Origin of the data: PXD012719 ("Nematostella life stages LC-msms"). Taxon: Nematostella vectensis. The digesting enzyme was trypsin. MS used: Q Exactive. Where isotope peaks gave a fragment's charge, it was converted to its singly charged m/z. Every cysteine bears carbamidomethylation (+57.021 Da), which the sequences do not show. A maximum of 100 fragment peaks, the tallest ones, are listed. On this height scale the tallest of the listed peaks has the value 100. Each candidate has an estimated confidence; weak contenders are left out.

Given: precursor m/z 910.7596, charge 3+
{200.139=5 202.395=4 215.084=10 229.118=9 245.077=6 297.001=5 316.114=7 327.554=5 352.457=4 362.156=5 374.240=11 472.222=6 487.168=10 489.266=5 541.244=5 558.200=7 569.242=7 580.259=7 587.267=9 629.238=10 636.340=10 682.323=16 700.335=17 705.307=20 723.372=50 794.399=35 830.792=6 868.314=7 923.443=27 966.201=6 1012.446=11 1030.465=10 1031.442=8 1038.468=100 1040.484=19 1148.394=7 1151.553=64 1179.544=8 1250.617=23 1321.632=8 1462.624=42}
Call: MGSPVDIDNTFMTAVIDEASFDNIK
Est. probability: 99%
Modifications: none
Error: +0.2 ppm
Share of listed intensity explained: 73%
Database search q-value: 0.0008
Organism: Nematostella vectensis
What each peak is: 374.240 y3, 489.266 y4, 636.340 y5, 723.372 y6, 794.399 y7, 923.443 y8, 1038.468 y9, 1151.553 y10, 1250.617 y11, 1179.544 y21²⁺, 472.222 b5, 700.335 b7, 1030.465 b10, 569.242 b6-H2O, 682.323 b7-H2O, 1012.446 b10-H2O, 1462.624 b14-H2O, 229.118 internal DI, 245.077 internal DE, 316.114 internal DEA